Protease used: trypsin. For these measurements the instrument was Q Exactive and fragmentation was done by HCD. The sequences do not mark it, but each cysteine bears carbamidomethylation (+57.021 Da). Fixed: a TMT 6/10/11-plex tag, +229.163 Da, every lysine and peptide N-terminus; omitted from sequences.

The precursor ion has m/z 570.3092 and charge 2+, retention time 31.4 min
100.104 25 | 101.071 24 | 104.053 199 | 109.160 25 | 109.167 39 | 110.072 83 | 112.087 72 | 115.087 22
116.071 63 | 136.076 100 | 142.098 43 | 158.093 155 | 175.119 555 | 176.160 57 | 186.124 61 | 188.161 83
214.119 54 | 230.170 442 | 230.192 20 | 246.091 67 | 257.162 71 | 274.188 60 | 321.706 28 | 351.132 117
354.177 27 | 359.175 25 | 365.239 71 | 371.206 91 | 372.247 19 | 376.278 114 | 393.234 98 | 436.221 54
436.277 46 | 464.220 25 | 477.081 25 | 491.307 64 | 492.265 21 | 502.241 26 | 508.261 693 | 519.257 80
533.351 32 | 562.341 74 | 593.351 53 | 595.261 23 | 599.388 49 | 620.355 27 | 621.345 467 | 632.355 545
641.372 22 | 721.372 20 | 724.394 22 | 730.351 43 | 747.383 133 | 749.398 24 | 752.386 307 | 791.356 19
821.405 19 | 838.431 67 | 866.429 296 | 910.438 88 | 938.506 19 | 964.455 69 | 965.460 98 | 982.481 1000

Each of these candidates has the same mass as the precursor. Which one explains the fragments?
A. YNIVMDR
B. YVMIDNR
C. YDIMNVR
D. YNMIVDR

Chosen: C (YDIMNVR).

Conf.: 99%
Assigned peaks: [(175.119, "y1"), (274.188, "y2"), (632.355, "y5"), (747.383, "y6"), (393.234, "b1"), (508.261, "b2"), (621.345, "b3"), (752.386, "b4"), (866.429, "b5"), (158.093, "y1-NH3"), (257.162, "y2-NH3"), (371.206, "y3-NH3"), (502.241, "y4-NH3"), (730.351, "y6-NH3"), (365.239, "a1"), (593.351, "a3"), (724.394, "a4"), (838.431, "a5"), (186.124, "int NV-CO"), (214.119, "int NV"), (246.091, "int MN"), (359.175, "int IMN"), (104.053, "immonium M"), (112.087, "immonium R-NH3"), (136.076, "immonium Y"), (230.170, "whole tag")]